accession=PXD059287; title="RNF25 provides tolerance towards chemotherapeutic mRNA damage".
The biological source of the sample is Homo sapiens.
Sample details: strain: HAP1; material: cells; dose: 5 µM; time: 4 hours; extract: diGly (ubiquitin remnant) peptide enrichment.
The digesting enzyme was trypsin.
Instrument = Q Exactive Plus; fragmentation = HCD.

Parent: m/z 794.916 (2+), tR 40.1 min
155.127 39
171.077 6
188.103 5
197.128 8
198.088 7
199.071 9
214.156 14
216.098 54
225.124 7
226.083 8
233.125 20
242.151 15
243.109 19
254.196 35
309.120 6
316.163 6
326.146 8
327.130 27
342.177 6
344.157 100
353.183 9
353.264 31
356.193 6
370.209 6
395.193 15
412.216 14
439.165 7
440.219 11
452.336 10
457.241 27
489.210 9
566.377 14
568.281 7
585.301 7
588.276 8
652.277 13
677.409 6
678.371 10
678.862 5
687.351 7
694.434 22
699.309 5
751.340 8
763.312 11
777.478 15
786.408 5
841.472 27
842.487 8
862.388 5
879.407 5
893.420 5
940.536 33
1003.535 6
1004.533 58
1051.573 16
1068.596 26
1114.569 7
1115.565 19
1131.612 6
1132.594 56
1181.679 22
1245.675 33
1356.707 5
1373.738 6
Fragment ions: 155.127 is y1, 254.196 is y2, 353.264 is y3, 452.336 is y4, 566.377 is y5, 694.434 is y6, 841.472 is y7, 1004.533 is y8, 1132.594 is y9, 1245.675 is y10, 1373.738 is y11, 216.098 is b2, 344.157 is b3, 457.241 is b4, 585.301 is b5, 677.409 is y6-NH3, 940.536 is y8-CH4SO, 1068.596 is y9-CH4SO, 1115.565 is y9-NH3, 1181.679 is y10-CH4SO, 1356.707 is y11-NH3, 678.862 is y11-NH3++, 198.088 is b2-H2O, 199.071 is b2-NH3, 326.146 is b3-H2O, 327.130 is b3-NH3, 440.219 is b4-NH3, 188.103 is a2, 316.163 is a3, 786.408 is precursor-NH3++, 214.156 is internal-QL-CO, 242.151 is internal-QL, 243.109 is internal-NQ, 342.177 is internal-QNV, 356.193 is internal-NQL, 370.209 is internal-QLQ, 439.165 is internal-QYM[+15.9949], 489.210 is internal-M[+15.9949]QNV
Peptide call: TNQLQYM[+15.9949]QNVVVK[+8.0142] [firm, 99%]
Mods: oxidation on M7 and a heavy SILAC label on K13
Theoretical neutral mass: 1587.8170 Da
Organism: Homo sapiens